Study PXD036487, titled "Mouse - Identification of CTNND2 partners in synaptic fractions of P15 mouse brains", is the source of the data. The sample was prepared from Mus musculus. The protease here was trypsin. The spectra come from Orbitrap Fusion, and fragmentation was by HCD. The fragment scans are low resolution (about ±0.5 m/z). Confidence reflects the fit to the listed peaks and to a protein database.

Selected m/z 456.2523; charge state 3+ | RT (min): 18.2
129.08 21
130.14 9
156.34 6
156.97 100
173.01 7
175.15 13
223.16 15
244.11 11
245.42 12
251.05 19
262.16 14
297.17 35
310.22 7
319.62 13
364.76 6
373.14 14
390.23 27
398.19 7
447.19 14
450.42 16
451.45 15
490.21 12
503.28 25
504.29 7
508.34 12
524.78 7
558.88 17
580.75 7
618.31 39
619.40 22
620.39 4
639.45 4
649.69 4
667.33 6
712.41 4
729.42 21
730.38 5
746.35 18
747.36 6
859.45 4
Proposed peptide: HLKEIQDLQSR
ID confidence: very high, 99%
Also possible: none found
Monoisotopic mass: 1365.7365 Da
Error: -1.0 ppm
Matched intensity: 62%
Bonds covered: 8 of 10
Taxon: Mus musculus
Precursor neutral mass: 1365.735 Da
Assigned peaks:
156.97,y1-H2O
175.15,y1
223.16,a2
244.11,y2-H2O
251.05,b2
262.16,y2
364.76,y6-H2O²⁺
373.14,y3-NH3 or y9³⁺
390.23,y3
450.42,prec-H2O³⁺
490.21,b4-H2O
503.28,y4
504.29,y4 iso1
508.34,b4
558.88,y9²⁺
618.31,y5
746.35,y6
747.36,y6 iso1
859.45,y7